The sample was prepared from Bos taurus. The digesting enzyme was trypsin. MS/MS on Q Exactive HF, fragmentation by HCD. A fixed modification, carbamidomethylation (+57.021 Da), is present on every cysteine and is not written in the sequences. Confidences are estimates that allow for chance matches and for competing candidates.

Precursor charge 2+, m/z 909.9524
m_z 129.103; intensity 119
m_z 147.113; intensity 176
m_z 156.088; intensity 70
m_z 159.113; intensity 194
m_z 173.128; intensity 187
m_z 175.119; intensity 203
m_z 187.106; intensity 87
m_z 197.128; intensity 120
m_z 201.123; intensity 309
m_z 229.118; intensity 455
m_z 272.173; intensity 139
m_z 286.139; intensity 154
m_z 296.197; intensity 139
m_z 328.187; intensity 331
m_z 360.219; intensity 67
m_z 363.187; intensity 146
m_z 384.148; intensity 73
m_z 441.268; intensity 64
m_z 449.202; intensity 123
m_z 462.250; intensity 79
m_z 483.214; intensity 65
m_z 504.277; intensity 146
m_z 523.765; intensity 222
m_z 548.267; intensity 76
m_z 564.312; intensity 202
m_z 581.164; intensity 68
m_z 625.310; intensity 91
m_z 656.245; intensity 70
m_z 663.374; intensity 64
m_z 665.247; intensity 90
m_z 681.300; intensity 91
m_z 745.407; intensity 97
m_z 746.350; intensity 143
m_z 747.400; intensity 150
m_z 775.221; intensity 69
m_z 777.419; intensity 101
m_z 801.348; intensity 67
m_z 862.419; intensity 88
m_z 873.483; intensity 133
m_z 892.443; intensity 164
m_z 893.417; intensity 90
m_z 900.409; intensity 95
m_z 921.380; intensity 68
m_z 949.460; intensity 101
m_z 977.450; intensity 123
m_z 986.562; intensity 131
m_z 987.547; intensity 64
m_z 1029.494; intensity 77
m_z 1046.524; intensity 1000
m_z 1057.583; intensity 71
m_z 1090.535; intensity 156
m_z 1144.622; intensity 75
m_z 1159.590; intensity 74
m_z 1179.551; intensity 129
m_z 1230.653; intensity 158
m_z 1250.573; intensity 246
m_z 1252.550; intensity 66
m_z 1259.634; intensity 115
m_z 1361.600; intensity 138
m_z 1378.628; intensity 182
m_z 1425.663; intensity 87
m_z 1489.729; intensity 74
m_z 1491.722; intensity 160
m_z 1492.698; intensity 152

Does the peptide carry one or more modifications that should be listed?
No, none.

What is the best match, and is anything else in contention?
DLVLQCLDDKDESIR
ID confidence: 99%

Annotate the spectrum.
[(175.119, "y1"), (201.123, "a2"), (229.118, "b2"), (328.187, "b3"), (441.268, "b4"), (504.277, "y4"), (681.300, "y11-17^2"), (746.350, "y12^2"), (747.400, "y6"), (862.419, "y7"), (977.450, "y8"), (1090.535, "y9"), (1250.573, "y10"), (1361.600, "y11-17"), (1378.628, "y11"), (1491.722, "y12")]

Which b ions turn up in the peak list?
b2, b3 and b4.

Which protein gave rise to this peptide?
AP-3 complex subunit delta-1 (AP3D1, Q865S1), residues 343 to 357.

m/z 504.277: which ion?
m/z 504.277 is y4: the last 4 residues (ESIR), charge 1+.

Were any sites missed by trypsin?
No cut occurred after K10, so the count is 1.